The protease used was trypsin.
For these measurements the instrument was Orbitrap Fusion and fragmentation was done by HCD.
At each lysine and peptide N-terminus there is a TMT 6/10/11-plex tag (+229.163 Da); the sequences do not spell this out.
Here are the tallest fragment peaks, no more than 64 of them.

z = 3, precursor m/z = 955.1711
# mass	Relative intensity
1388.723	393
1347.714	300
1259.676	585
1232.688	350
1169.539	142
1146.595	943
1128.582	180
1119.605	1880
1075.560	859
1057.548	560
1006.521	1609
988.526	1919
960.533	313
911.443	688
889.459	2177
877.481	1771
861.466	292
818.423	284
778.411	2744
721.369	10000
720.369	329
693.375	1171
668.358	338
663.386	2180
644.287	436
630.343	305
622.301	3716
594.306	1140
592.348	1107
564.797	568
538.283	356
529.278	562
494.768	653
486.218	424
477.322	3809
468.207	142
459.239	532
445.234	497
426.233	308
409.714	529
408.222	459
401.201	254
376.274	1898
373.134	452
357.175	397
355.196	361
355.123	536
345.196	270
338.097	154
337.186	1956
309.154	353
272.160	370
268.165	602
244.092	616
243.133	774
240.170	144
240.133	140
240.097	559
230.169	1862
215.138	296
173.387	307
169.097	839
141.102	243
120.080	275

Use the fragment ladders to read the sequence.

Neutral precursor mass: 2862.491 Da, from m/z 955.1711 at charge 3+.

Starting from water plus a proton (19.018), the y series reads from the C-terminus:
y1 376.274: +357.256 = K(+229.16)
y2 477.322: +101.048 = T
y3 592.348: +115.026 = D
y4 663.386: +71.038 = A
y5 778.411: +115.025 = D
y6 877.481: +99.070 = V
y7 1006.521: +129.040 = E
y8 1119.605: +113.084 = L/I
y9 1232.688: +113.083 = L/I
y10 1347.714: +115.026 = D
The last y ion falls 1515.78 short of MH+, which corresponds to an unassigned stretch

Starting from a proton (1.007), the b series reads from the N-terminus:
b1 345.196: +344.189 = D with the terminal +229.16
b2 459.239: +114.043 = N
b3 622.301: +163.062 = Y
b4 721.369: +99.068 = V
b5 818.423: +97.054 = P
b6 889.459: +71.036 = A
b7 988.526: +99.067 = V
b8 1075.560: +87.034 = S
b9 1146.595: +71.035 = A
b10 1259.676: +113.081 = L/I
b11 1388.723: +129.047 = E

Across the two ladders, b 1388.723 to the complement of y 1347.714: 128.07 = Q

The matched sequence, DNYVPAVSALEQDIIEVDADTK, has a theoretical mass of 2862.490 Da. Caveat: nothing in these steps tells L from I.

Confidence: firm
Fragment matches: b_4 at 721.37; y_2 at 477.32; b_3 at 622.30; y_5 at 778.41; y_4 at 663.39; b_6 at 889.46; b_7 at 988.53; y_1 at 376.27; y_8 at 1119.61; intact tag at 230.17; y_6 at 877.48; y_7 at 1006.52; a_4 at 693.38; a_3 at 594.31; y_3 at 592.35; b_9 at 1146.60; b_8 at 1075.56; PA internal at 169.10; LE internal at 243.13; QD internal at 244.09; VPA internal at 268.17; b_10 at 1259.68; b_8-H2O at 1057.55; EQD-H2O internal at 355.12; b_2 at 459.24; EQD internal at 373.13; LEQD internal at 486.22; QDI internal at 357.18; b_11 at 1388.72; SAL internal at 272.16; PAVS internal at 355.20; y_9 at 1232.69; a_7 at 960.53; PAVSA internal at 426.23; y_10 at 1347.71; LE-CO internal at 215.14; a_6 at 861.47; b_5 at 818.42; b_1 at 345.20; SALE internal at 401.20; PA-CO internal at 141.10; b_9-H2O at 1128.58